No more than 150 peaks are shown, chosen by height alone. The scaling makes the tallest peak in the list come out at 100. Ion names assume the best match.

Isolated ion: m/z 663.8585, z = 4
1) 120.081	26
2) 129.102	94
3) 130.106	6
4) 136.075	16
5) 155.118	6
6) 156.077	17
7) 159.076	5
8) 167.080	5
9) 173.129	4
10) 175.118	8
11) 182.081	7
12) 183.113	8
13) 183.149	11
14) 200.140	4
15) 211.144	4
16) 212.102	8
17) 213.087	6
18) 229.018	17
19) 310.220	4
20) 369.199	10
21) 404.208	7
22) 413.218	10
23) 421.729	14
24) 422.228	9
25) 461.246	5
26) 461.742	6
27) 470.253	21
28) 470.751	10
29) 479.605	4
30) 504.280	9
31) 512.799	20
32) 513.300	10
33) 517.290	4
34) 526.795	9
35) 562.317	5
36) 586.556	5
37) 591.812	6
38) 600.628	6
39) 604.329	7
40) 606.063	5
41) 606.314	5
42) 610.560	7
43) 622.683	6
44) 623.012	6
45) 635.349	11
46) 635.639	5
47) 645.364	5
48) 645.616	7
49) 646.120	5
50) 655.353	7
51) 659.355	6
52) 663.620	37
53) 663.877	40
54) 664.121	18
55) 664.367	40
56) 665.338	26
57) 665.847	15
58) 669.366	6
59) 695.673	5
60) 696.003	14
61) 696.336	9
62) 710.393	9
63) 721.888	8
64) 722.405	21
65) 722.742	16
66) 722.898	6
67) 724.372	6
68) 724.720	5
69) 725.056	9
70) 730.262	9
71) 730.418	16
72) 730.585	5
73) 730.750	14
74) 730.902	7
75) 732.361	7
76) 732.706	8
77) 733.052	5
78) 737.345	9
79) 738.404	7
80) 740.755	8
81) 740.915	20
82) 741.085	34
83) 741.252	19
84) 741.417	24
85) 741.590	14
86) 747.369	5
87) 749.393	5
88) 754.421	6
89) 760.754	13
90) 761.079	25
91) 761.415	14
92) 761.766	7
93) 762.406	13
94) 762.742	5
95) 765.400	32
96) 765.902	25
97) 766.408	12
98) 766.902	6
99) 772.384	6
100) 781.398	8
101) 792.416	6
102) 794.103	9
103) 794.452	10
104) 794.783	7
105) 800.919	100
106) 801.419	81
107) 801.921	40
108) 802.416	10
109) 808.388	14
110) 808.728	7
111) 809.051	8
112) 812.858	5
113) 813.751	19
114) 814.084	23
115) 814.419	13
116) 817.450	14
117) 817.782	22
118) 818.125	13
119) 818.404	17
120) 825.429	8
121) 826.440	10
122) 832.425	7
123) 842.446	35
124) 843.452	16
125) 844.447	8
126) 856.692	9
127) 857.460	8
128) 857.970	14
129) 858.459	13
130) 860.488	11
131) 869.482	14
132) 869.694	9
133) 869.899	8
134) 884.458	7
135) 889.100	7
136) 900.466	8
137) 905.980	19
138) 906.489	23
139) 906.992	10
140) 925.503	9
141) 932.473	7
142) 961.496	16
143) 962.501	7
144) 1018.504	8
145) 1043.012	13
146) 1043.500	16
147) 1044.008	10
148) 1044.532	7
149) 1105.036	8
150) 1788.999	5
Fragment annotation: 800.919 (y14++), 801.419 (y14++ 13C), 801.921 (y14++ 13C2), 842.446 (b8+), 765.400 (y13++), 120.081 (Imm-F), 765.902 (y13++ 13C), 906.489 (y16++ 13C), 470.253 (b9++), 905.980 (y16++), 843.452 (b8+ 13C), 421.729 (b8++), 762.406 (b15-H2O++), 766.408 (y13++ 13C2), 470.751 (b9++ 13C), 413.218 (b8-NH3++), 802.416 (y14++ 13C3), 369.199 (y3+), 906.992 (y16++ 13C2), 526.795 (b10++), 422.228 (b8++ 13C), 710.393 (b7-H2O+), 925.503 (y8+), 857.460 (y15++), 825.429 (b8-NH3+), 721.888 (y12++), 404.208 (y7-NH3++), 604.329 (y16+++), 792.416 (y14-NH3++), 591.812 (y10++), 461.742 (b9-NH3++), 659.355 (p-H2O++++), 562.317 (b11++), 461.246 (b9-H2O++)
Peptide: KGRPTSTNPIASIFAWTRGLEHRG [90%]
Modified residues: none
Molecular formula: C117H186N38O33
Calculated monoisotopic mass: 2651.4045 Da
Matched intensity: 32%
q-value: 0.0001
Protein: Isocitrate dehydrogenase [NADP], mitochondrial (IDH2, P48735)
Position in protein: 360-383
Order not fixed by the main ion series: K1-N8, I13-F14, A15-W16, T17-E21, H22-G24

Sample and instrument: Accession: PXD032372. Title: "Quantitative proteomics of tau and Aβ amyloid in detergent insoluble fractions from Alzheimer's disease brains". Sample source (organism): Homo sapiens. The sample: material: frontal cortex; clinical group: Alzheimer's disease. Proteins were proteolysed with Lys-N. Mass spectrometer Orbitrap Eclipse, fragmentation HCD.